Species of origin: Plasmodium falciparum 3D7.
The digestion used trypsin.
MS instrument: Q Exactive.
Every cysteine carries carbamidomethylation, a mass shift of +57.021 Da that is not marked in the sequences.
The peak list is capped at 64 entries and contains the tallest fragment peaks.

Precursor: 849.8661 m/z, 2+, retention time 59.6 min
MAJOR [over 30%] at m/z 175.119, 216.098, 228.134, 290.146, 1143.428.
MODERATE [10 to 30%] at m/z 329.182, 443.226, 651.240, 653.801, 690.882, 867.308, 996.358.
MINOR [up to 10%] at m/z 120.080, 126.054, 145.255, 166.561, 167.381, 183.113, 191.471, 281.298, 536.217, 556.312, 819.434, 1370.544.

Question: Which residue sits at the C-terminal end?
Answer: Arginine, written R.

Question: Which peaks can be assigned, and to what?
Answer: y1 +R 175.119, y2 +D 290.146, y4 +MD 536.217, y5 +D 651.240, y7 +TD 867.308, y8 +E 996.358, y9 +F 1143.428, y11 +NI 1370.544, b2 +IN 228.134, b3 +T 329.182, b4 +N 443.226, b5 +I 556.312, internal-NT 216.098, imm(F) 120.080

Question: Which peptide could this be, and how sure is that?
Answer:
#1 INTNIFETDDMDDR (confident, 99%)

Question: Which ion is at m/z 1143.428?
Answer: The ion at m/z 1143.428 is y9, corresponding to the last 9 residues (FETDDMDDR), charge 1+.

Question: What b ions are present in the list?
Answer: b2, b3, b4 and b5.

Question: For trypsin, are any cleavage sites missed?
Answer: None were missed.

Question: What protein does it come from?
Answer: Transmembrane 9 superfamily member (PF3D7_1021400, A0A143ZZU2), residues 289 to 302.